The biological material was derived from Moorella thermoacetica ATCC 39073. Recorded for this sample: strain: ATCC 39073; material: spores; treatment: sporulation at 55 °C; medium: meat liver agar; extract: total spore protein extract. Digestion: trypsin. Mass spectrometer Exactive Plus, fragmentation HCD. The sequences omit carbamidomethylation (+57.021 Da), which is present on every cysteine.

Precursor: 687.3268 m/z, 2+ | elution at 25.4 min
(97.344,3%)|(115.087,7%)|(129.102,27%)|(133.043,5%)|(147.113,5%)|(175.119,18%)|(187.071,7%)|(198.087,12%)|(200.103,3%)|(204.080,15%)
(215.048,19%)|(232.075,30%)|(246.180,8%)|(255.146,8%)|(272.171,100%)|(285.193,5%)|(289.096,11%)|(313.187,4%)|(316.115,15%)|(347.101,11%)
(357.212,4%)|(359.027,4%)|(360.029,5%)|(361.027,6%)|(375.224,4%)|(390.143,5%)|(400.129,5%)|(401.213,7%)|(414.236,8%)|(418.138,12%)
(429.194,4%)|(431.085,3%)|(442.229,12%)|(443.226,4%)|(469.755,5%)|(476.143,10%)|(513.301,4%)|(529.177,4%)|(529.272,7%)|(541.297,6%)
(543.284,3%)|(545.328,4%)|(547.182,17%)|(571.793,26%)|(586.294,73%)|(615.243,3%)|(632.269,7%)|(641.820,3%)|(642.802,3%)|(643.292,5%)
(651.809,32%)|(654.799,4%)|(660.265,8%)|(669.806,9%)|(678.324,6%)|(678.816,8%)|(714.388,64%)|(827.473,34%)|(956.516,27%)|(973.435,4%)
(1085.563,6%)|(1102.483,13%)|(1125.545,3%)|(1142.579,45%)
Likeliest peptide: ACGEEIKGQEPR
Probability correct: 99%
Formula: C55H92N18O21S
Precursor mass error: -1.1 ppm
Backbone bonds with an ion: 11 of 11
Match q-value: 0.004
Precursor neutral mass: 1372.639 Da
Stretches of unproven order: none
Peak identities: 175.119 y1+, 272.171 y2+, 401.213 y3+, 529.272 y4+, 586.294 y5+, 714.388 y6+, 827.473 y7+, 414.236 y7++, 956.516 y8+, 1085.563 y9+, 543.284 y9++, 1142.579 y10+, 571.793 y10++, 651.809 y11++, 232.075 b2+, 289.096 b3+, 418.138 b4+, 547.182 b5+, 660.265 b6+, 973.435 b9+, 1102.483 b10+, 255.146 y2-NH3+, 469.755 y8-H2O++, 1125.545 y10-NH3+, 642.802 y11-H2O++, 643.292 y11-NH3++, 400.129 b4-H2O+, 204.080 a2+, 390.143 a4+, 632.269 a6+, 678.324 precursor-H2O++, 678.816 precursor-NH3++, 187.071 internal GE, 316.115 internal GEE, 347.101 internal CGE, 443.226 internal KGQE, 476.143 internal CGEE, 133.043 immonium C(cam)